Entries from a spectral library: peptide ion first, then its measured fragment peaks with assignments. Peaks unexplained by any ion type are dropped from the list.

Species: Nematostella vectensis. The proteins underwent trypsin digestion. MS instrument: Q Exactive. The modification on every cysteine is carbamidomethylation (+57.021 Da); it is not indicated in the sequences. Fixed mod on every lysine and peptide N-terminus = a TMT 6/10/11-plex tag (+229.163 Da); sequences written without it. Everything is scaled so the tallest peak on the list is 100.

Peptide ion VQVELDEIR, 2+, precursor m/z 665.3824
101.071 ... 4 imm. Q
102.055 ... 31 imm. E
112.087 ... 11 imm. R-NH3
158.092 ... 26 y1-NH3
175.119 ... 87 y1
229.118 ... 8 int. VE
230.169 ... 85 whole tag
245.077 ... 9 int. DE
271.176 ... 12 y2-NH3
288.202 ... 100 y2
301.242 ... 35 a1
329.237 ... 35 b1
340.150 ... 5 int. ELD-H2O
358.160 ... 5 int. ELD
399.235 ... 7 y3-H2O
417.244 ... 55 y3
429.302 ... 4 a2
457.296 ... 42 b2
515.245 ... 4 y4-NH3
528.369 ... 8 a3
556.364 ... 22 b3
645.354 ... 19 y5
657.412 ... 5 a4
685.405 ... 49 b4
774.395 ... 9 y6
798.489 ... 11 b5
873.467 ... 14 y7
913.515 ... 72 b6
983.510 ... 7 y8-H2O
1001.523 ... 26 y8
1014.565 ... 8 a7
1042.557 ... 53 b7
Match confidence: confident, 99%

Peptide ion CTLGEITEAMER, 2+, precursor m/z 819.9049
102.055 ... 12 imm. E
104.053 ... 12 imm. M
112.087 ... 10 imm. R-NH3
158.092 ... 13 y1-NH3
175.119 ... 100 y1
197.128 ... 6 int. TL-H2O
215.139 ... 5 int. TL
230.170 ... 82 whole tag
231.097 ... 8 int. TE
261.090 ... 6 int. ME
287.134 ... 15 y2-NH3
302.134 ... 7 int. TEA
362.205 ... 29 a1
390.200 ... 42 b1
418.174 ... 10 y3-NH3
435.201 ... 6 y3
463.252 ... 12 a2
491.248 ... 28 b2
506.238 ... 44 y4
576.337 ... 9 a3
604.331 ... 23 b3
635.282 ... 7 y5
661.352 ... 15 b4
736.328 ... 11 y6
762.400 ... 11 a5
790.395 ... 71 b5
849.411 ... 18 y7
903.479 ... 28 b6
978.452 ... 7 y8
986.515 ... 9 b7-H2O
1004.527 ... 16 b7
1035.476 ... 37 y9
1115.558 ... 7 b8-H2O
1133.568 ... 21 b8
1148.558 ... 20 y10
1204.605 ... 23 b9
1249.607 ... 34 y11
1335.651 ... 7 b10
1464.678 ... 12 b11
Match confidence: confident, 99%